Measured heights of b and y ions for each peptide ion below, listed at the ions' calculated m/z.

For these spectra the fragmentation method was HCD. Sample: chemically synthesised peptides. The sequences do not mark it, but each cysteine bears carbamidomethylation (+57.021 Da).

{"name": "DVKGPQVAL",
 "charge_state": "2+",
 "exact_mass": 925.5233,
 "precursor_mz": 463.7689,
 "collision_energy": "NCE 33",
 "mz": [795.4359, 724.3988, 712.4352, 625.3304, 527.3188, 497.2718, 400.2191, 362.7030, 343.1976, 313.1689, 302.2074, 215.1026, 203.1390, 132.1019],
 "rel_int": [9, 47, 20, 100, 3, 4, 8, 5, 5, 25, 2, 18, 57, 63],
 "assignment": ["b8", "b7", "y7", "b6", "y5", "b5", "b4", "b7(2+)", "b3", "b6(2+)", "y3", "b2", "y2", "y1"]}

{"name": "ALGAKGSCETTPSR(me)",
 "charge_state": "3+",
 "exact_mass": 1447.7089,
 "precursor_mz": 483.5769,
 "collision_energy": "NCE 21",
 "mz": [975.4564, 874.4088, 745.3661, 704.3574, 689.3432, 632.8011, 575.3148, 568.7719, 488.2318, 474.2671, 437.7080, 373.2194, 237.6372, 187.1133, 185.1284],
 "rel_int": [2, 6, 2, 2, 3, 100, 10, 2, 7, 12, 4, 23, 3, 4, 16],
 "assignment": ["b10", "b9", "b8", "y6", "y13(2+)", "y12(2+)", "y5", "y10(2+)", "b10(2+)", "y4", "b9(2+)", "y3", "y4(2+)", "y3(2+)", "b2"]}

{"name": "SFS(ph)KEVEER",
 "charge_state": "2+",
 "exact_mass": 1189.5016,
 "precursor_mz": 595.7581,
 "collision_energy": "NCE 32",
 "mz": [956.4084, 789.4101, 661.3151, 532.2725, 433.2041, 395.2087, 304.1616, 235.1077, 175.1190],
 "rel_int": [3, 41, 100, 65, 21, 9, 48, 8, 28],
 "assignment": ["y7", "y6", "y5", "y4", "y3", "y6(2+)", "y2", "b2", "y1"]}

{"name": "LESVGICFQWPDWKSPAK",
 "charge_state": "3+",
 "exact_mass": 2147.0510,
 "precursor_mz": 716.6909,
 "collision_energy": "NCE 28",
 "mz": [1389.6949, 1242.6266, 1114.5680, 1017.9907, 953.4694, 928.4887, 909.9534, 860.4193, 831.9085, 775.3665, 695.3511, 557.7877, 530.3297, 464.7480, 429.2344, 402.2347, 358.7081, 330.1660, 315.2027, 243.1339, 147.1128],
 "rel_int": [6, 3, 17, 12, 100, 66, 19, 80, 12, 41, 16, 3, 8, 12, 2, 19, 2, 22, 20, 66, 11],
 "assignment": ["y11", "y10", "y9", "y17(2+)", "y16(2+)", "y8", "y15(2+)", "y14(2+)", "y13(2+)", "y12(2+)", "y11(2+)", "y9(2+)", "y5", "y8(2+)", "b4", "y4", "y6(2+)", "b3", "y3", "b2", "y1"]}

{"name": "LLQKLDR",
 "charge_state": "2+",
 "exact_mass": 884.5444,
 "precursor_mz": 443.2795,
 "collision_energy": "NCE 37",
 "mz": [772.4676, 659.3835, 531.3250, 483.3289, 403.2299, 386.7374, 355.2340, 330.1954, 290.1459, 266.1661, 227.1754, 175.1190],
 "rel_int": [32, 100, 91, 1, 54, 12, 2, 3, 19, 3, 12, 77],
 "assignment": ["y6", "y5", "y4", "b4", "y3", "y6(2+)", "b3", "y5(2+)", "y2", "y4(2+)", "b2", "y1"]}

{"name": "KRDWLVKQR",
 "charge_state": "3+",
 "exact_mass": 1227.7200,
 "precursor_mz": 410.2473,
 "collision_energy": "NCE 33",
 "mz": [926.5571, 829.5043, 798.4621, 699.3937, 643.4250, 586.3096, 550.8198, 530.3409, 431.2725, 415.2558, 400.2303, 350.2005, 322.2161, 303.1775, 293.6584, 285.2033, 265.6741, 216.1399, 200.6188, 175.1190],
 "rel_int": [2, 2, 4, 24, 10, 18, 5, 81, 100, 4, 20, 7, 2, 32, 5, 3, 6, 4, 2, 31],
 "assignment": ["b7", "y6", "b6", "b5", "y5", "b4", "y8(2+)", "y4", "y3", "y6(2+)", "b3", "b5(2+)", "y5(2+)", "y2", "b4(2+)", "b2", "y4(2+)", "y3(2+)", "b3(2+)", "y1"]}

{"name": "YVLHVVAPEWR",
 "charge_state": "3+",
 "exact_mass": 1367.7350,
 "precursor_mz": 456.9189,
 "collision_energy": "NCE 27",
 "mz": [993.5265, 856.4676, 782.4559, 757.3992, 711.4188, 658.3307, 612.3504, 603.3431, 587.2936, 553.8089, 513.2820, 497.2669, 490.2408, 391.7316, 361.1983, 356.2130, 329.6690, 306.6788, 294.1505, 263.1390, 257.1446, 175.1190],
 "rel_int": [1, 24, 11, 32, 16, 42, 35, 13, 100, 23, 30, 30, 23, 2, 46, 5, 7, 15, 93, 12, 3, 6],
 "assignment": ["y8", "y7", "b7", "y6", "b6", "y5", "b5", "y10(2+)", "y4", "y9(2+)", "b4", "y8(2+)", "y3", "b7(2+)", "y2", "b6(2+)", "y5(2+)", "b5(2+)", "y4(2+)", "b2", "b4(2+)", "y1"]}

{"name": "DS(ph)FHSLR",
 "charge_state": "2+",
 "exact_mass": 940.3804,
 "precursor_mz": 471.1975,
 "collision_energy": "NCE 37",
 "mz": [659.3624, 512.2939, 375.2350, 330.1848, 288.2030, 256.6506, 175.1190],
 "rel_int": [5, 92, 100, 3, 12, 57, 32],
 "assignment": ["y5", "y4", "y3", "y5(2+)", "y2", "y4(2+)", "y1"]}

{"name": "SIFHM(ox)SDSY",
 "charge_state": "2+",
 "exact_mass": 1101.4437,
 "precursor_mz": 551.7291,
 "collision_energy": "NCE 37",
 "mz": [921.3771, 902.3349, 834.3451, 755.2665, 719.3181, 632.2861, 618.2076, 485.2507, 348.1918, 269.1132, 201.1234, 182.0812],
 "rel_int": [3, 4, 11, 3, 3, 11, 2, 31, 2, 31, 19, 100],
 "assignment": ["b8", "y7", "b7", "y6", "b6", "b5", "y5", "b4", "b3", "y2", "b2", "y1"]}

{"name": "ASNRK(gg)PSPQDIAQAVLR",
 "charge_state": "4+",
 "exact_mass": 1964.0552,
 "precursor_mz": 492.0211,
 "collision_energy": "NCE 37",
 "mz": [1195.5814, 1080.5544, 952.4959, 885.5153, 855.4431, 690.3549, 671.3583, 657.4042, 654.8364, 598.2944, 586.3671, 540.7809, 476.7516, 458.3085, 443.2613, 429.2205, 428.2252, 387.2714, 384.7092, 336.1828, 288.2030, 194.1394, 175.1190, 159.0764],
 "rel_int": [6, 3, 2, 6, 28, 6, 18, 40, 9, 47, 66, 13, 6, 100, 3, 14, 8, 45, 2, 4, 37, 2, 49, 7],
 "assignment": ["b10", "b9", "b8", "y8", "b7", "b12(2+)", "b5", "y6", "b11(2+)", "b10(2+)", "y5", "b9(2+)", "b8(2+)", "y4", "y8(2+)", "b4", "b7(2+)", "y3", "b6(2+)", "b5(2+)", "y2", "y3(2+)", "y1", "b2"]}

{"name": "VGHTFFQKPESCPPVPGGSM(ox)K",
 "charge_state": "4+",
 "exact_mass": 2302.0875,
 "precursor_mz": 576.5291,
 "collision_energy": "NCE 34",
 "mz": [1418.6521, 945.4941, 856.4167, 817.3992, 788.3971, 758.3561, 709.8297, 691.3444, 689.3406, 629.8144, 592.2759, 586.2984, 542.2722, 538.2574, 521.7771, 496.2391, 495.2232, 473.5556, 443.2286, 438.2017, 420.2120, 409.2032, 395.2037, 381.1802, 345.1739, 296.6416, 294.1561, 147.1128],
 "rel_int": [2, 3, 1, 14, 2, 5, 88, 2, 8, 13, 100, 5, 9, 2, 1, 3, 13, 3, 5, 4, 2, 1, 6, 2, 1, 50, 10, 4],
 "assignment": ["b12", "b8", "b15(2+)", "b7", "y8", "b13(2+)", "b12(2+)", "y7", "b6", "b11(2+)", "y6", "b10(2+)", "b5", "b14(3+)", "b9(2+)", "y14(3+)", "y5", "b12(3+)", "y9(2+)", "y4", "b11(3+)", "b7(2+)", "b4", "y3", "b6(2+)", "y6(2+)", "b3", "y1"]}

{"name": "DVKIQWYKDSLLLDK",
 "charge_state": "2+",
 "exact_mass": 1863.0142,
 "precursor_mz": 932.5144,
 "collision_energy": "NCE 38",
 "mz": [1280.6885, 1094.6093, 931.5459, 803.4509, 688.4240, 601.3920, 584.3402, 488.3079, 456.2816, 375.2238, 343.1976, 262.1397, 215.1026, 147.1128],
 "rel_int": [26, 31, 17, 32, 23, 11, 22, 31, 87, 61, 25, 100, 13, 73],
 "assignment": ["y10", "y9", "y8", "y7", "y6", "y5", "b5", "y4", "b4", "y3", "b3", "y2", "b2", "y1"]}